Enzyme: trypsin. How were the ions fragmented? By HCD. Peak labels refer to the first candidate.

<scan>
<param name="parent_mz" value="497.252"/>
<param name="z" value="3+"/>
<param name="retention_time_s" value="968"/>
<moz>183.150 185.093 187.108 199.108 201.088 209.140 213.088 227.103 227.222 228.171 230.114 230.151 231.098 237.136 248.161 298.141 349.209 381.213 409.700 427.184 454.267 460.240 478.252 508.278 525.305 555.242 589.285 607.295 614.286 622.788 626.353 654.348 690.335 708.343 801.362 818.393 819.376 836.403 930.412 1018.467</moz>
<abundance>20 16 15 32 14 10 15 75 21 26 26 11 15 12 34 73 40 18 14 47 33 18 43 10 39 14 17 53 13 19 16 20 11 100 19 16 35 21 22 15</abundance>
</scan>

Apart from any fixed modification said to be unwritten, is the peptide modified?
The answer is no.

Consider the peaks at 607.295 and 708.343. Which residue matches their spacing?
The difference is 101.048, which corresponds to threonine (T), residue mass 101.048.

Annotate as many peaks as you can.
y(2) (248.161), y(3) (349.209), y(4) (478.252), y(5) (607.295), y(6) (708.343), y(7) (836.403), b(2) (228.171), b(4) (454.267), b(5) (525.305), b(6) (654.348), y(2)-H2O (230.151), y(4)-H2O (460.240), y(5)-H2O (589.285), y(6)-H2O (690.335), y(7)-H2O (818.393), y(7)-NH3 (819.376), y(7)-H2O++ (409.700), y(9)-H2O (1018.467), y(11)-H2O++ (622.788), b(5)-NH3 (508.278), a(6) (626.353), internal-PE-CO (199.108), internal-EA (201.088), internal-TE-H2O (213.088), internal-PE (227.103), internal-QT (230.114), internal-TE (231.098), internal-PEA (298.141), internal-PEAE (427.184), internal-PEAEQ (555.242)

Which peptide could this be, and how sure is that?
KVPEAEQTEETTK, probability 99%